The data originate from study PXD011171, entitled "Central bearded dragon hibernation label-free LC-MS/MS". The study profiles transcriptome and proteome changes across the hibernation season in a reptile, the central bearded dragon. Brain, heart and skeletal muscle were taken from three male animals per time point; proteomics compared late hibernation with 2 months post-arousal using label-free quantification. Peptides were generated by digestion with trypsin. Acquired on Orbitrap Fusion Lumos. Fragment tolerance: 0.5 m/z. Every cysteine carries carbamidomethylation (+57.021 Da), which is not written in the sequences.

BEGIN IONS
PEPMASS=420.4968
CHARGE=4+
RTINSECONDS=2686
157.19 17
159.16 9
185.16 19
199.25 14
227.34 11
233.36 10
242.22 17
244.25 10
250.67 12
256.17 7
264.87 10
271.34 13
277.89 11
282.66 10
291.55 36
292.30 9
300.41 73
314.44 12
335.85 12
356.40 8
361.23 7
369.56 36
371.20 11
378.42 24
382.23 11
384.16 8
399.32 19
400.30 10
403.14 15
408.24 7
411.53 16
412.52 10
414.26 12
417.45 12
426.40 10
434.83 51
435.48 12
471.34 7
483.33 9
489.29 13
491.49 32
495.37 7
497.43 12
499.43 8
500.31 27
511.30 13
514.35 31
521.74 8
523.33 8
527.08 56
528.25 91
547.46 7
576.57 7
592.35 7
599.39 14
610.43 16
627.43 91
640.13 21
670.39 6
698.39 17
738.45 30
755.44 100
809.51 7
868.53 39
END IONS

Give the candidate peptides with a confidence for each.
GGRQEVALIQLNRPK
How sure: 99%

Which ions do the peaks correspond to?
[(244.25, "y2"), (400.30, "y3"), (514.35, "y4"), (627.43, "y5"), (755.44, "y6"), (378.42, "y6^2"), (868.53, "y7"), (434.83, "y7^2"), (491.49, "y8^2"), (576.57, "y10^2"), (399.32, "b4"), (528.25, "b5"), (264.87, "b5^2"), (698.39, "b7"), (610.43, "y5-NH3"), (738.45, "y6-NH3"), (511.30, "b5-NH3"), (371.20, "a4"), (500.31, "a5"), (599.39, "a6"), (314.44, "b6^2 or y5^2"), (382.23, "b4-NH3 or y3-H2O"), (527.08, "y9^2 or b10^2")]

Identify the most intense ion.
That peak, m/z 755.44, is y6: the last 6 residues (QLNRPK), charge 1+.

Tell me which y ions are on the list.
y2, y3, y4, y5, y6, y7, y8 and y10.

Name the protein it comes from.
Enoyl-CoA hydratase, mitochondrial (ECHS1, A0A6J0SIG9), residues 50 to 64.

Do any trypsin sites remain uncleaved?
The count is 1, after R3.